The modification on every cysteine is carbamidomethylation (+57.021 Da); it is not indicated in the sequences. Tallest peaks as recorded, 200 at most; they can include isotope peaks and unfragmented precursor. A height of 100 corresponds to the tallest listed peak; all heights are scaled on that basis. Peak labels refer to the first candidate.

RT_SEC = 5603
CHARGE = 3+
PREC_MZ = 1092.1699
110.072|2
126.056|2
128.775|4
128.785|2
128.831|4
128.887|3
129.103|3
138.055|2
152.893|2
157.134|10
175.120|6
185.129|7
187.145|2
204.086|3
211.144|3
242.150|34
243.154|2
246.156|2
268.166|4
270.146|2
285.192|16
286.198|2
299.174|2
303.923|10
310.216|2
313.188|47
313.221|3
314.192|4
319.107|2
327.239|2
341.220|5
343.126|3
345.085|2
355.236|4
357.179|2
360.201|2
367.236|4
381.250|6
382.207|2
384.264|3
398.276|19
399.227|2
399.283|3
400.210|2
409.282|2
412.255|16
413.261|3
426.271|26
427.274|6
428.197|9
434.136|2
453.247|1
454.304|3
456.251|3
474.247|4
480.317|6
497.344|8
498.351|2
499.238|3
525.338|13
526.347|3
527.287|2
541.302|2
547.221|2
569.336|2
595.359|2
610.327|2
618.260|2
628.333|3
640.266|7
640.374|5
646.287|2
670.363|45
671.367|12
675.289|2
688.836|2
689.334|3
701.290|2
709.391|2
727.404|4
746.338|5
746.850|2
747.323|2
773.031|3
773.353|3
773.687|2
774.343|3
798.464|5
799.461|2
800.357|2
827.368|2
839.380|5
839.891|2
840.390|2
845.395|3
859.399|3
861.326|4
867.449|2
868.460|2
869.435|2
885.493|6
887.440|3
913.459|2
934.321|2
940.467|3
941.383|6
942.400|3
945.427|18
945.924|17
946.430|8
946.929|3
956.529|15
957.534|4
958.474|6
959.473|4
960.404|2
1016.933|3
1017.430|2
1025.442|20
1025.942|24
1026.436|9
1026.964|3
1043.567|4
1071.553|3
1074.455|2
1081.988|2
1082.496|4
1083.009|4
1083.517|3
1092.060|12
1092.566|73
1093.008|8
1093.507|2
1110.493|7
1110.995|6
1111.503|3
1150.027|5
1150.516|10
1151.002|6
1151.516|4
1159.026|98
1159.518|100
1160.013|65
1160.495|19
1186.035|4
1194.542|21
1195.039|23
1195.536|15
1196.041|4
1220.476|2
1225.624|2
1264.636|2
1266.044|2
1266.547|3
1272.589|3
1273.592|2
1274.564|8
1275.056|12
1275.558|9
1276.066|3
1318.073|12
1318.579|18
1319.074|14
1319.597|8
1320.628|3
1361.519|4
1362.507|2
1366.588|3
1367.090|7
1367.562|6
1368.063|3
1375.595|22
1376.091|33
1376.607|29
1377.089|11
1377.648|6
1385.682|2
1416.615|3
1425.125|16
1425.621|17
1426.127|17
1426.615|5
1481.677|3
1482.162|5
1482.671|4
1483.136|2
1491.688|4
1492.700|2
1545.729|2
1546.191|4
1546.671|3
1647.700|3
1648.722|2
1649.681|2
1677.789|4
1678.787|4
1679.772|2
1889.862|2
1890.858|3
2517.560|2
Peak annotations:
y1 +R: 175.12
y2 +A: 246.16
y3 +N: 360.20
y4 +N: 474.25
y6 +PV: 670.36
y7 +K: 798.46
y8 +S: 885.49
y9 +A: 956.53
y10 +D: 1071.55
y12^2 +SW[Dioxidation]: 688.84
y13 +D: 1491.69
y13^2: 746.34
y14 +W: 1677.79
y14^2: 839.38
y16 +PD: 1889.86
y16^2: 945.43
y17^2 +C: 1025.44
y18^2 +L: 1081.99
y19^2 +G: 1110.49
y20^2 +P: 1159.03
y21^2 +A: 1194.54
y22^2 +C: 1274.56
y23^2 +S: 1318.07
y24^2 +D: 1375.60
y25^2 +V: 1425.13
y26^2 +L: 1481.68
b2 +AL: 185.13
b3 +G: 242.15
b4 +A: 313.19
b5 +L: 426.27
b6 +V: 525.34
b7 +D: 640.37
b8 +S: 727.40
b9 +C: 887.44
b10 +A: 958.47
b13 +PGL: 1225.62
b14 +C: 1385.68
y10-H2O^2: 527.29
y11-NH3: 1272.59
y17-NH3^2: 1016.93
y20-H2O^2: 1150.03
y20-NH3^2: 1150.52
y21-NH3^2: 1186.04
y22-NH3^2: 1266.04
y24-H2O^2: 1366.59
y24-NH3^2: 1367.09
y25-NH3^2: 1416.62
b8-H2O: 709.39
b9-H2O: 869.44
b10-H2O: 940.47
a2: 157.13
a4: 285.19
a5: 398.28
a6: 497.34
int(PGL): 268.17
int(SCA): 319.11
int(GALV): 341.22
int(LGAL): 355.24
int(ALVD): 399.23
int(SKPV): 412.26
int(PGLC): 428.20
int(DSCA): 434.14
b3 M+1: 243.15
a4 M+1: 286.20
b4 M+1: 314.19
a5 M+1: 399.28
int(SKPV) M+1: 413.26
b5 M+1: 427.27
a6 M+1: 498.35
y6 M+1: 671.37
y12^2 M+1: 689.33
y7 M+1: 799.46
y16^2 M+1: 945.92
y16^2 M+2: 946.43
y16^2 M+3: 946.93
y9 M+1: 957.53
b10 M+1: 959.47
y17-NH3^2 M+1: 1017.43
y17^2 M+1: 1025.94
y17^2 M+2: 1026.44
y18^2 M+1: 1082.50
y19^2 M+1: 1111.00
y19^2 M+2: 1111.50
y20^2 M+1: 1159.52
y20^2 M+2: 1160.01
y21^2 M+1: 1195.04
y21^2 M+2: 1195.54
y21^2 M+3: 1196.04
y22-NH3^2 M+1: 1266.55
y11-NH3 M+1: 1273.59
y22^2 M+1: 1275.06
y22^2 M+2: 1275.56
y22^2 M+3: 1276.07
y23^2 M+1: 1318.58
y23^2 M+2: 1319.07
y24^2 M+1: 1376.09
y25^2 M+1: 1425.62
y25^2 M+2: 1426.13
y13 M+1: 1492.70
y14 M+1: 1678.79
y16 M+1: 1890.86
Top hit: ALGALVDSCAPGLCPDWDSW[Dioxidation]DASKPVNNAR
Confidence in the match: probable
Chemical formula: C139H212N40O48S2 | Calculated mass: 3273.4819 Da | Precursor error: +1.8 ppm | Share of listed intensity explained: 72% | Backbone bonds with an ion: 25 of 29 | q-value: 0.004 | From protein: Filamin-A (Flna, Q8BTM8) | Residues: 197-226 | Taxon: Mus musculus | Measured neutral mass: 3273.488 Da | Order not fixed by the main ion series: A1-L2, P15-D16, S19-W20, P25-V26

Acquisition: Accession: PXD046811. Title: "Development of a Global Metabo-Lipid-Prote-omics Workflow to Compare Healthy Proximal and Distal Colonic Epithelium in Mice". Organism: Mus musculus. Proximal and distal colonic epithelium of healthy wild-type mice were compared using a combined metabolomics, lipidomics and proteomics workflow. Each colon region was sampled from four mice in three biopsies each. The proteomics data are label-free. The sample: genotype: wild type; health: healthy. The proteins were cleaved with trypsin. Setup: Q Exactive HF-X, HCD.